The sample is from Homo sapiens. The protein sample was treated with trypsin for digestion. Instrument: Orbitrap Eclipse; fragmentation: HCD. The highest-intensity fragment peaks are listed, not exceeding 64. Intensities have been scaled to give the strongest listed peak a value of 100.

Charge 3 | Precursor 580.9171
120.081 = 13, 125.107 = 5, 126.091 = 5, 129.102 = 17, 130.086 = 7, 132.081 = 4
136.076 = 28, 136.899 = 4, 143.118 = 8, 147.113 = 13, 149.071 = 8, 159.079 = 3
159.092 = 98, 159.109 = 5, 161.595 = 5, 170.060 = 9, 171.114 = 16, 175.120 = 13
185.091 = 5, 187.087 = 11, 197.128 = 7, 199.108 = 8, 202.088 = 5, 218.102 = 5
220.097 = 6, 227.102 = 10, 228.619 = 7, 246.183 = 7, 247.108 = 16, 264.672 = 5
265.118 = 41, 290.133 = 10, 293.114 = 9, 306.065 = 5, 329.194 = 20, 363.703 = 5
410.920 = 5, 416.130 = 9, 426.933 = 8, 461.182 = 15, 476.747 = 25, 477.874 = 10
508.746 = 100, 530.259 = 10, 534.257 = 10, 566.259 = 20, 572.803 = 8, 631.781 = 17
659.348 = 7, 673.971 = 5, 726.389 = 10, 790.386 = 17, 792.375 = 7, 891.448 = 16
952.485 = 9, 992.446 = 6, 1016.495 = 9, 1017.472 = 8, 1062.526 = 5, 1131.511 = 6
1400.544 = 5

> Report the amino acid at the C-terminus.
Arginine, i.e. R.

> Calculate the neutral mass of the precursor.
Using (m/z − 1.00728) × 3, the mass is 1739.729 Da.

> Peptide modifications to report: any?
Yes. Present: oxidation on M10.

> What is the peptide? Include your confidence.
EYWMDPEGEM(ox)KPGR
Certainty: 99%

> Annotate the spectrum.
{"136.08": "Y immonium", "159.09": "W immonium", "175.12": "y1", "199.11": "int(PE-CO)", "227.10": "int(PE)", "265.12": "a2", "293.11": "b2", "329.19": "y3", "461.18": "b3-H2O", "476.75": "y9-CH4SO(2+)", "508.75": "y9(2+)", "534.26": "y10-CH4SO(2+)", "566.26": "y10(2+)", "631.78": "y11(2+)", "726.39": "y7-CH4SO", "790.39": "y7", "952.49": "y9-CH4SO", "1131.51": "y10"}

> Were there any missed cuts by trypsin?
Missed sites: 0.